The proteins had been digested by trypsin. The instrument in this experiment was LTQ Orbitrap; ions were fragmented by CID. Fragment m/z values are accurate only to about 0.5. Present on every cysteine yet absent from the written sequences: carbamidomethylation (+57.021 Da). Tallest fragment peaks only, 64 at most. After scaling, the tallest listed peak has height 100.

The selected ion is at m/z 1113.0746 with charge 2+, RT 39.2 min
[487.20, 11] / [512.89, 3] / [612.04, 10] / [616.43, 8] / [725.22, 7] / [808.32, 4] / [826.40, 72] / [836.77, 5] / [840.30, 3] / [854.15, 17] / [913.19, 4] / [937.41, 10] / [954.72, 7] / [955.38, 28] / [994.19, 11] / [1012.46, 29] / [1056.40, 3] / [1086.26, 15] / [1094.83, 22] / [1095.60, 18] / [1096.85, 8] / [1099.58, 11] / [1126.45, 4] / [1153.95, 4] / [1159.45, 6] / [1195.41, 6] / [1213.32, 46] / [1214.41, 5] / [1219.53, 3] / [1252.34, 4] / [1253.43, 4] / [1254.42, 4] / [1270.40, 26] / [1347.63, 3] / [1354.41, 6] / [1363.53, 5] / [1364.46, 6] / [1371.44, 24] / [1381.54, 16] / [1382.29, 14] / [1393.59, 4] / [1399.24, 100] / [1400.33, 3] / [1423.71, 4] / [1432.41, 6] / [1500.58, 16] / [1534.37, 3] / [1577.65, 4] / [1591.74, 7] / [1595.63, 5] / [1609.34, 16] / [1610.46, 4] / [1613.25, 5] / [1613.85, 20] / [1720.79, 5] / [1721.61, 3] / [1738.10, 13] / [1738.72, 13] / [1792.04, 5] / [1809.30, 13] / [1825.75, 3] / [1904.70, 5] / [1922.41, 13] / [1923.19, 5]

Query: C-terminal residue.
Residue: arginine (R).

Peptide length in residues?
Peptide length = 21 residues.

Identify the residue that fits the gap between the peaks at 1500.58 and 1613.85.
The two peaks differ by 113.27; this matches leucine or isoleucine (L/I), residue mass 113.08.

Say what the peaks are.
ion	m/z
y4	487.20
y5 +E	616.43
y7 +PL	826.40
y10 +SGE	1099.58
y13 +TGN	1371.44
y14 +E	1500.58
y15 +L	1613.85
y17 +LV	1825.75
b6	612.04
b7 +L	725.22
b8 +E	854.15
b11 +TGN	1126.45
b14 +SGE	1399.24
b17 +PLE	1738.72
y7-H2O	808.32
y13-NH3	1354.41
y15-H2O	1595.63
b14-H2O	1381.54
b16-H2O	1591.74
b17-H2O	1720.79
b19-H2O	1904.70
b9-H2O or y8-H2O	937.41
b9 or y8	955.38
b10-H2O or y9-H2O	994.19
y9 or b10	1012.46
y11 or b12	1213.32
b13 or y12	1270.40
b14 isotope	1400.33

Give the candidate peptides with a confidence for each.
DGQVLVLETGNSGEPLEALQR, probability 99%

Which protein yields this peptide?
Ribonuclease J (rnj, A0A2T5IRE2), residues 288 to 308.

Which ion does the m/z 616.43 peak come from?
m/z 616.43, ion y5, the last 5 residues (EALQR), charge 1+.